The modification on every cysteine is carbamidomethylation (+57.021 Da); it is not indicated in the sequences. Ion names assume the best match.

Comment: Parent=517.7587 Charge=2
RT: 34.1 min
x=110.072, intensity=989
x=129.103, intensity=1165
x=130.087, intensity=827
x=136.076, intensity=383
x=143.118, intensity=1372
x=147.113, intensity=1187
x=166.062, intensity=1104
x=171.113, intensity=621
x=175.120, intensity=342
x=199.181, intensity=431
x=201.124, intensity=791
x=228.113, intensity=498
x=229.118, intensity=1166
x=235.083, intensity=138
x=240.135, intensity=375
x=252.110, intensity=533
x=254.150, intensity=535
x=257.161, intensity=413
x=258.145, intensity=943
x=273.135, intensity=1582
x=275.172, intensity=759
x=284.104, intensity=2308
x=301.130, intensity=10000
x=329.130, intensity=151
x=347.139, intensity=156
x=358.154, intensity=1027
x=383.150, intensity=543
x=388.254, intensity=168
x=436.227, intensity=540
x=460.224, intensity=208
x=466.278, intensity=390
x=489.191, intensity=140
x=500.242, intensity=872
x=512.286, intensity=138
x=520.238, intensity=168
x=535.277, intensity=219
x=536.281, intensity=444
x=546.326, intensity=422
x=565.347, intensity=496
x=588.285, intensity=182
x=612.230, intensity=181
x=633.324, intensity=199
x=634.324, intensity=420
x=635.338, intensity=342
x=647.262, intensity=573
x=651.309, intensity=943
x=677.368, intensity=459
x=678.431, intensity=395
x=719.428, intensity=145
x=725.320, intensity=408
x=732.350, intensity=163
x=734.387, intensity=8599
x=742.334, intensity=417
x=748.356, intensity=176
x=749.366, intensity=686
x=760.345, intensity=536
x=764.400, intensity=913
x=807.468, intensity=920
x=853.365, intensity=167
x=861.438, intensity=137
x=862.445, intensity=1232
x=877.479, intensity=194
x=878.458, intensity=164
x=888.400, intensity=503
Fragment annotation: 110.072 (imm(H)); 129.103 (y1-H2O+); 130.087 (y1-NH3+); 136.076 (imm(Y)); 147.113 (y1+); 257.161 (y2-H2O+); 258.145 (y2-NH3+); 273.135 (a2+); 275.172 (y2+); 301.130 (b2+); 347.139 (int. GMSA); 358.154 (b3+); 388.254 (y3+); 436.227 (y8++); 489.191 (b4+); 546.326 (y5+); 647.262 (b6+); 677.368 (y6+); 732.350 (a7+); 734.387 (y7+); 742.334 (b7-H2O+); 760.345 (b7+); 888.400 (b8+)
Top hit: YHGMSALQK
Certainty: 0.99
Lower-ranked matches: none close
Molecular formula: C45H71N13O13S | Monoisotopic mass: 1033.5015 Da | Error: +1.3 ppm | Matched intensity: 60% | Protein: Chromodomain-helicase-DNA-binding protein 1-like (CHD1L, Q86WJ1) | Location: 279-287 | Species: Homo sapiens | Observed mass: 1033.503 Da
Likely interfering peptide: VEEIVYRK (2+, m/z 518.30): 229.118 (b2+); 466.278 (y3+); 565.347 (y4+); 678.431 (y5+); 807.468 (y6+)

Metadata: organism=Homo sapiens. The peptide ions were fragmented by HCD.